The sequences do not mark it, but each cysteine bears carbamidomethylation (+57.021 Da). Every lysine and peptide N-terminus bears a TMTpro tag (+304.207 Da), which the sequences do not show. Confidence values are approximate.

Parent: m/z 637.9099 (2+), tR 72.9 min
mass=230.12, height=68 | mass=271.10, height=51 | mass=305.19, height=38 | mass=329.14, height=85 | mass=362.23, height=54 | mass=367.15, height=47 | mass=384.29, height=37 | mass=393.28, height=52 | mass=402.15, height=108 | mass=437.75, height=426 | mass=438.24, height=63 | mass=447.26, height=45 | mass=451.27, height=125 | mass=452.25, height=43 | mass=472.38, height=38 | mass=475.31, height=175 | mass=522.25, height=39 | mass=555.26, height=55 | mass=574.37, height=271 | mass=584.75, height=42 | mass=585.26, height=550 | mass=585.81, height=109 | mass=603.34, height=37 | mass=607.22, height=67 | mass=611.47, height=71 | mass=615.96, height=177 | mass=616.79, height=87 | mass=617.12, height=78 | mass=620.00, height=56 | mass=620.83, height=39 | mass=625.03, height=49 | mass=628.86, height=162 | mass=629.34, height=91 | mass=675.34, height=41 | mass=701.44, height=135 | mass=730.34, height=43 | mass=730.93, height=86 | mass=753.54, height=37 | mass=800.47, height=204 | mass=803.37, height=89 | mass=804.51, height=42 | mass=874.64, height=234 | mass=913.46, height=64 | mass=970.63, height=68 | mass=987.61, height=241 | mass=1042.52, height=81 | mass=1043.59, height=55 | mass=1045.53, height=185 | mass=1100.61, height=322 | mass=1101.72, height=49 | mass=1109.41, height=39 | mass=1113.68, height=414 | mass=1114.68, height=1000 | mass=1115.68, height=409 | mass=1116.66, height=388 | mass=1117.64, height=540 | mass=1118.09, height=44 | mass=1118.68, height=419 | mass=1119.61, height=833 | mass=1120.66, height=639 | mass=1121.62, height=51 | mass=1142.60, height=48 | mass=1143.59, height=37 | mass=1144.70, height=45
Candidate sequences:
1) GLVTQALIR - 99%
Modifications: only the fixed ones | Precursor mass error: +0.8 ppm | Protein: Siderophore biosynthesis non-ribosomal peptide synthetase modules (KY5_3423, A0A291Q9R1) | Position in protein: 123-131 | Organism: Streptomyces formicae | Neutral mass: 1273.805 Da
Peaks accounted for: y(2)-NH3 at 271.10, b(1) at 362.23, y(3)-NH3 at 384.29, a(2) at 447.26, y(4) at 472.38, b(2) at 475.31, b(3) at 574.37, prec-H2O++ at 628.86, b(4) at 675.34, y(6) at 701.44, y(7) at 800.47, b(5) at 803.37, b(5) M+1 at 804.51, b(6) at 874.64, b(7)-NH3 at 970.63, b(7) at 987.61, b(8) at 1100.61, b(8) M+1 at 1101.72

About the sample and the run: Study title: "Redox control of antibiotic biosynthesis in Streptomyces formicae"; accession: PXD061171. Sampled organism(s): Streptomyces formicae. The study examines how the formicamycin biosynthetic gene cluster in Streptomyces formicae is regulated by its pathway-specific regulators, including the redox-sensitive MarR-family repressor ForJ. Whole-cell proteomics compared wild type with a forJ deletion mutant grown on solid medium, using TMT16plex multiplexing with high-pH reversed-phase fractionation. Conditions of this sample: material: whole-cell biomass; medium: SFM agar; time: 5 days growth. Digestion: trypsin. MS2 spectra: CID, acquired on Orbitrap Eclipse. Fragment masses are of low resolution, good to about 0.5 m/z.